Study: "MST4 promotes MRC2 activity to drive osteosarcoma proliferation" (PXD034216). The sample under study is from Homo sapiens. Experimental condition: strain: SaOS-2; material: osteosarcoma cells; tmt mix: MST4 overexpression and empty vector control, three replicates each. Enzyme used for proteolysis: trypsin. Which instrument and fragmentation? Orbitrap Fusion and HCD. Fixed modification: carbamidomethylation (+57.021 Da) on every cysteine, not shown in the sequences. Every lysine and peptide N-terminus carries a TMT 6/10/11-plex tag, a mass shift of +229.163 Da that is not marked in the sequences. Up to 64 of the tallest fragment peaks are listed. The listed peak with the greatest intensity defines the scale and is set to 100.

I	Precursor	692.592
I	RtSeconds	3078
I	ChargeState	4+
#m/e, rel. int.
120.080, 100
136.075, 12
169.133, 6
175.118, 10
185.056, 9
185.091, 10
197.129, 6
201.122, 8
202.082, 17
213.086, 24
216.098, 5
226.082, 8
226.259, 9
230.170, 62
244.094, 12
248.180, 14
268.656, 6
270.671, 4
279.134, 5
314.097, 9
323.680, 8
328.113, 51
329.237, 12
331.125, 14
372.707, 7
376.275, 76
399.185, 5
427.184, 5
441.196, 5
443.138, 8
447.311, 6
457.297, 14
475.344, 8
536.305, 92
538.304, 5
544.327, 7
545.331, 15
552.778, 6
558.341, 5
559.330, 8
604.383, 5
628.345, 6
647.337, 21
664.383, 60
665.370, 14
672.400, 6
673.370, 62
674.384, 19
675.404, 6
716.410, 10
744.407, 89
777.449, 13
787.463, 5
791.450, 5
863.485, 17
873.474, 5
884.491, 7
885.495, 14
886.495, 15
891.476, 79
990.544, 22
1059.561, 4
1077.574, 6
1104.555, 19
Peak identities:
| m/z | ion |
|---|---|
| 376.275 | y(1)+ |
| 536.305 | y(2)+ |
| 268.656 | y(2)++ |
| 777.449 | y(4)+ |
| 1104.555 | y(7)+ |
| 552.778 | y(7)++ |
| 329.237 | b(1)+ |
| 457.297 | b(2)+ |
| 558.341 | b(3)+ |
| 673.370 | b(4)+ |
| 744.407 | b(5)+ |
| 891.476 | b(6)+ |
| 990.544 | b(7)+ |
| 1077.574 | b(8)+ |
| 647.337 | y(3)-NH3+ |
| 1059.561 | b(8)-H2O+ |
| 716.410 | a(5)+ |
| 863.485 | a(6)+ |
| 185.091 | int DP-CO |
| 202.082 | int SN |
| 213.086 | int DP |
| 216.098 | int NE-CO |
| 226.082 | int NE-H2O |
| 244.094 | int NE |
| 328.113 | int DDP |
| 331.125 | int SNE |
| 441.196 | int LDDP |
| 443.138 | int DDPD |
| 120.080 | Imm-F |
| 230.170 | whole tag |
Leading candidate: VQTDAFVSNELDDPDDLQCK 99%
Modified residues: only the fixed ones | Share of listed intensity explained: 72% | Bonds covered: 12 of 19 | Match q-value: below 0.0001 | Protein match: Translation initiation factor eIF2B subunit delta (EIF2B4, Q9UI10) | Taxon: Homo sapiens | Measured neutral mass: 2766.339 Da